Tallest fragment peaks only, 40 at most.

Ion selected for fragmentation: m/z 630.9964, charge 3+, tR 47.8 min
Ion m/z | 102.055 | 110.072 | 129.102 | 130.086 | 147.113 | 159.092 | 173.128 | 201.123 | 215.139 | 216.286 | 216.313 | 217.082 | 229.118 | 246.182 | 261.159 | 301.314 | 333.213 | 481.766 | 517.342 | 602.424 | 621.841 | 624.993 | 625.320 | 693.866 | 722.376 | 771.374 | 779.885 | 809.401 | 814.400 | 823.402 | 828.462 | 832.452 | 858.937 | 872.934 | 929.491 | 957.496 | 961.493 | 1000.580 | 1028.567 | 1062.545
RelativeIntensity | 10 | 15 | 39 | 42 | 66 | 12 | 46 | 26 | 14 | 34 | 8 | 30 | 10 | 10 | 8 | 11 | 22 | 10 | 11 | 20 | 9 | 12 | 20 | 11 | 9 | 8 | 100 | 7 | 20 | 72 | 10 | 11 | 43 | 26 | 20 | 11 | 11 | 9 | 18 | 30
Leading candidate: RLELACQDRSTLGDSVK
Conf.: 90%
Modifications: none
Formula: C77H135N25O28S
Precursor mass error: +2.4 ppm
Matched intensity: 59%
Cleavages seen: 6 of 16
Protein match: BTB/POZ domain-containing protein 8 (Btbd8, D3YUB6)
Species: Mus musculus
Measured neutral mass: 1889.967 Da
Order taken from the database: R1-D8, R9-L12
Fragment annotation:
- immonium E, 102.06
- y1-H2O, 129.10
- y1-NH3, 130.09
- y1, 147.11
- internal TL, 215.14
- y2, 246.18
- y3, 333.21
- y9++, 481.77
- precursor-H2O+++, 624.99
- precursor-NH3+++, 625.32
- b12++, 693.87
- b13++, 722.38
- b14-NH3++, 771.37
- b14++, 779.89
- b15-H2O++, 814.40
- b15++, 823.40
- y16-H2O++, 858.94
- b16++, 872.93

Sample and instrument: This one is from Mus musculus. Sample conditions: strain: C57BL/10J; extract: SDS lysate, MED FASP LysC and trypsin digest. Digestion protease: trypsin. Mass spectrometer: Q Exactive HF. Fragmentation method: HCD.